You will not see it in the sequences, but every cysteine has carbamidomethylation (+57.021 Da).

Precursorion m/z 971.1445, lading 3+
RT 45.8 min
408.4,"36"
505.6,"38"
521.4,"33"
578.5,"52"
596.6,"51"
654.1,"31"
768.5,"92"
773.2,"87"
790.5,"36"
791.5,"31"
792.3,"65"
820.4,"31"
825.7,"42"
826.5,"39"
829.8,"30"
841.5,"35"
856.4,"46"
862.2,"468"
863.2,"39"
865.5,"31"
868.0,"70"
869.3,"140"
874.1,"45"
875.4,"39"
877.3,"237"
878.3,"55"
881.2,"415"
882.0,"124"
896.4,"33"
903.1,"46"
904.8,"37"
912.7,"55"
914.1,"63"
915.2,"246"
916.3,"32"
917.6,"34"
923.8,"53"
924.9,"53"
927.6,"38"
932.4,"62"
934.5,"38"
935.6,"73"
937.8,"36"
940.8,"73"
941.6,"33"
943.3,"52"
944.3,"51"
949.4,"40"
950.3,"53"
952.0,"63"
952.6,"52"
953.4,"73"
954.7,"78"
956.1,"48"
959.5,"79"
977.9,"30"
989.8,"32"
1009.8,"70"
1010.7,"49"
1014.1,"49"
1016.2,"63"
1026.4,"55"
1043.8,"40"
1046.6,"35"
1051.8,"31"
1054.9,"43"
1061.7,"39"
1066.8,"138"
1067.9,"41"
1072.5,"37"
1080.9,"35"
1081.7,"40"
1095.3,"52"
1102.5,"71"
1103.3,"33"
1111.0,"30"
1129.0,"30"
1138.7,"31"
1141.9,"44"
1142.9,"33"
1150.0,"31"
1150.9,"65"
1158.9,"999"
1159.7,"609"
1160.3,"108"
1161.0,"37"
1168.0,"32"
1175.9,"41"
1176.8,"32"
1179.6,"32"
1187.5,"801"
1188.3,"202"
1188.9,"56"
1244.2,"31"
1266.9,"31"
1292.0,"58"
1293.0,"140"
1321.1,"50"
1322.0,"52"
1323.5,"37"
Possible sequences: no reliable match

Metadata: Taxonomy: Mus musculus. Recorded for this sample: strain: C57BL/6J; material: soleus muscle; treatment: hypergravity. The peptides come from proteins digested with trypsin. Measurements were performed with LTQ Orbitrap Elite as the instrument. Expect fragment mass errors of up to 0.5 m/z.